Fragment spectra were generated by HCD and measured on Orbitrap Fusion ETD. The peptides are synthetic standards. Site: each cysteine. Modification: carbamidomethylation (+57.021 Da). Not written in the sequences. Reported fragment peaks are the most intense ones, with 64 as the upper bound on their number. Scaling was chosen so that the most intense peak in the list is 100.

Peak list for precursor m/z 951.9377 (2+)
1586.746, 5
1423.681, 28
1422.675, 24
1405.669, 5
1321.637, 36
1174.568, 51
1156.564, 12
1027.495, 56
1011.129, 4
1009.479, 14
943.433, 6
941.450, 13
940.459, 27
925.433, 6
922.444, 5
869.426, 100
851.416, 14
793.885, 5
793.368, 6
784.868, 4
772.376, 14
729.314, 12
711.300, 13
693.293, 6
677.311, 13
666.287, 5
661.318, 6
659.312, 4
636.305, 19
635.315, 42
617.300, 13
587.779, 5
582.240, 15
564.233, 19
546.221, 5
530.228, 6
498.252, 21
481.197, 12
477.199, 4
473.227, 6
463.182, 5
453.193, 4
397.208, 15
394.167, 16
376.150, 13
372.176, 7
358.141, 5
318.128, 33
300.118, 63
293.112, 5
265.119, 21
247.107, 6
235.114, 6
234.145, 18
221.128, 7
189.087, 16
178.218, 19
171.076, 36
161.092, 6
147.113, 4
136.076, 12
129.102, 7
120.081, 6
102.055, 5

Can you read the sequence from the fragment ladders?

For precursor m/z 951.9377 and charge 2+: neutral mass 1901.861 Da.

y series, C-terminal residue first, counted from water plus a proton (19.018):
y1 147.113: +128.095 = K
y2 234.145: +87.032 = S
y3 397.208: +163.063 = Y
y4 498.252: +101.044 = T
y5 635.315: +137.063 = H
y6 772.376: +137.061 = H
y7 869.426: +97.050 = P
y8 940.459: +71.033 = A
y9 1027.495: +87.036 = S
y10 1174.568: +147.073 = F
y11 1321.637: +147.069 = F
y12 1422.675: +101.038 = T
What remains between the final y ion and the whole peptide (MH+)? 480.19 = residues left unassigned

Start at 1.007 (a proton) and follow the b series from the N-terminus:
b2 189.087: +188.080 = a gap that may be G + M, or S + T (this step gives no order)
b3 318.128: +129.041 = E
b4 481.197: +163.069 = Y
b5 582.240: +101.043 = T
b6 729.314: +147.074 = F

These singly charged ions give only part of the sequence: <gap 188.080>EYTFFSAPHHTYSK.

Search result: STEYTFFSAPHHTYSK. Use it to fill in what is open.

188.080 Da is ST, whose residues add up to 188.080.
Calculated mass 1901.858 Da; observed 1901.861 Da.

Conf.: 99%
Marked peaks: [(102.055, "E immonium"), (120.081, "F immonium"), (129.102, "y1-H2O"), (136.076, "Y immonium"), (147.113, "y1"), (161.092, "a2"), (171.076, "b2-H2O"), (189.087, "b2"), (234.145, "y2"), (235.114, "int PH"), (247.107, "int YT-H2O"), (265.119, "int YT"), (293.112, "int EY"), (300.118, "b3-H2O"), (318.128, "b3"), (372.176, "int PHH"), (376.150, "int TEY-H2O"), (394.167, "int TEY"), (397.208, "y3"), (453.193, "a4"), (463.182, "b4-H2O"), (473.227, "int PHHT"), (481.197, "b4"), (498.252, "y4"), (564.233, "b5-H2O"), (582.240, "b5"), (587.779, "y10(2+)"), (617.300, "y5-H2O"), (635.315, "y5"), (661.318, "y11(2+)"), (711.300, "b6-H2O"), (729.314, "b6"), (772.376, "y6"), (784.868, "y13-NH3(2+)"), (793.368, "y13(2+)"), (851.416, "y7-H2O"), (869.426, "y7"), (922.444, "y8-H2O"), (940.459, "y8"), (941.450, "y8 M+1"), (943.433, "prec-NH3(2+)"), (1009.479, "y9-H2O"), (1027.495, "y9"), (1156.564, "y10-H2O"), (1174.568, "y10"), (1321.637, "y11"), (1422.675, "y12"), (1423.681, "y12 M+1")]